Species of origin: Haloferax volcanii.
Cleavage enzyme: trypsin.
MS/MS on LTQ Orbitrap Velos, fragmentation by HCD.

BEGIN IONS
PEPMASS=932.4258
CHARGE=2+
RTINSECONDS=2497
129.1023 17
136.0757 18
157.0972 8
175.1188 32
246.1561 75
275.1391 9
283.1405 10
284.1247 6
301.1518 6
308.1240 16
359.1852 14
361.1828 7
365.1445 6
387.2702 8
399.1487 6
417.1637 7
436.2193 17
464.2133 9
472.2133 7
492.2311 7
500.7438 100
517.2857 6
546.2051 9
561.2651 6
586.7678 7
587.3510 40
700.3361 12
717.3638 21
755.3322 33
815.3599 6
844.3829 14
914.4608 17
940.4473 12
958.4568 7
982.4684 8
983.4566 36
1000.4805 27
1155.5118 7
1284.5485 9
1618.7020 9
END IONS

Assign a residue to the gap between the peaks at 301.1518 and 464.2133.
Taking the difference yields 163.0615, in agreement with tyrosine (Y), residue mass 163.0633.

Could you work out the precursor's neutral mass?
1862.837 Da, found by subtracting 1.00728 from the m/z and multiplying the difference by 2.

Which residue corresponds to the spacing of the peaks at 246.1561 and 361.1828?
Taking the difference yields 115.0267, in agreement with aspartate (D), residue mass 115.0269.

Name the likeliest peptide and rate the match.
1) GVSGYVEGDPADAERDAR, 99%

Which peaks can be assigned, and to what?
129.1023 → a(2)
136.0757 → imm Y
157.0972 → b(2)
175.1188 → y(1)
246.1561 → y(2)
283.1405 → b(4)-H2O
284.1247 → int(DPA)
301.1518 → b(4)
308.1240 → int(SGY)
361.1828 → y(3)
399.1487 → int(EGDP)
436.2193 → a(5)
464.2133 → b(5)
472.2133 → int(DAER)
492.2311 → y(9)-NH3^2+
500.7438 → y(9)^2+
517.2857 → y(4)
586.7678 → y(11)^2+
700.3361 → y(6)-NH3
717.3638 → y(6)
815.3599 → y(7)-NH3
982.4684 → y(9)-H2O
983.4566 → y(9)-NH3
1000.4805 → y(9)
1155.5118 → y(11)-NH3
1284.5485 → y(12)-NH3
1618.7020 → b(16)